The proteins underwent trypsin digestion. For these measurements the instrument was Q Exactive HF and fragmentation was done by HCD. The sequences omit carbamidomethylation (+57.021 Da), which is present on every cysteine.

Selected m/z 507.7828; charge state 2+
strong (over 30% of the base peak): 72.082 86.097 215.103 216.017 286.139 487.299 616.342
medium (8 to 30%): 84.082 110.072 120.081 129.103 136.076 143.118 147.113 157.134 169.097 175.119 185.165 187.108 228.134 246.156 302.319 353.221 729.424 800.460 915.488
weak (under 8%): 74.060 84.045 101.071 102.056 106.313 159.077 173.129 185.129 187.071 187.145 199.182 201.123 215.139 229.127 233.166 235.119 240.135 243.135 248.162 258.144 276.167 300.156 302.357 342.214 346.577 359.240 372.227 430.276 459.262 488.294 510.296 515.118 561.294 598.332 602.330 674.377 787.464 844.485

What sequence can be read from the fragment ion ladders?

The neutral mass of the precursor (m/z 507.7828, 2+) is 1013.551 Da.

Starting from water plus a proton (19.018), the y series reads from the C-terminus:
y1 175.119: +156.101 = R
y2 246.156: +71.037 = A
y3 359.240: +113.084 = L/I
y4 430.276: +71.036 = A
y5 487.299: +57.023 = G
y6 616.342: +129.043 = E
y7 729.424: +113.082 = L/I
y8 800.460: +71.036 = A
y9 915.488: +115.028 = D
MH+ - last y ion: 99.07 = V

b ions read from the N-terminal end; the starting point is a proton (1.007):
b2 215.103: +214.096 = a gap, perhaps D + V
b3 286.139: +71.036 = A

Peptide match VDALEGALAR; calc. mass 1013.551 Da. The masses do not tell L from I, so that choice is not read from the ladders.

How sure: very strong
Peaks accounted for: [(86.097, "L/I immonium"), (72.082, "V immonium"), (215.103, "b2"), (616.342, "y6"), (487.299, "y5"), (286.139, "b3"), (800.460, "y8"), (175.119, "y1"), (729.424, "y7"), (915.488, "y9"), (187.108, "a2"), (157.134, "int(AL-CO)"), (246.156, "y2"), (185.129, "int(AL)"), (187.071, "int(DA)"), (84.045, "E-H2O immonium"), (430.276, "y4"), (598.332, "y6-H2O"), (215.139, "int(LE-CO)"), (102.056, "E immonium"), (243.135, "int(LE)"), (300.156, "int(DAL)"), (159.077, "int(DA-CO)"), (359.240, "y3"), (258.144, "a3"), (229.127, "y2-NH3"), (342.214, "y3-NH3")]